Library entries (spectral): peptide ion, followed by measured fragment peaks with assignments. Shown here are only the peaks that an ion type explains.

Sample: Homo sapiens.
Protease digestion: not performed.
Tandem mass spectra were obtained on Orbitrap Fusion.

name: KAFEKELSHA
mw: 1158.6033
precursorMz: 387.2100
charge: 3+
# peak_mz,Intensity,ion
84.043,1,E-H2O immonium
84.080,26,K-NH3 immonium
86.096,1,L/I immonium
102.055,1,E immonium
110.071,12,H immonium
120.080,10,F immonium
183.112,2,b2-NH3
209.103,1,y2-H2O
227.114,6,y2
269.634,1,y5-H2O++
314.146,5,y3
330.180,1,b3-NH3
381.203,1,prec-H2O+++
427.230,4,y4
471.739,1,y8-H2O++
538.263,2,y5-H2O
556.273,4,y5
604.346,1,b5
684.367,2,y6
960.480,3,y8
1031.514,10,y9
1159.609,100,prec
Confidence in the match: almost certain

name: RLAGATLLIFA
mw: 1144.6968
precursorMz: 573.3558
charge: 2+
# peak_mz,Intensity,ion
86.097,23,L/I immonium
120.081,26,F immonium
233.166,3,int IF-CO
237.125,22,y2
261.161,2,int IF
341.235,2,b3
350.209,2,y3
398.759,4,b8++
542.346,2,a6
552.327,2,b6-H2O
570.341,5,b6
655.431,6,a7
683.426,22,b7
768.515,19,a8
796.511,46,b8
881.602,19,a9
909.596,100,b9
1056.666,28,b10
Confidence in the match: almost certain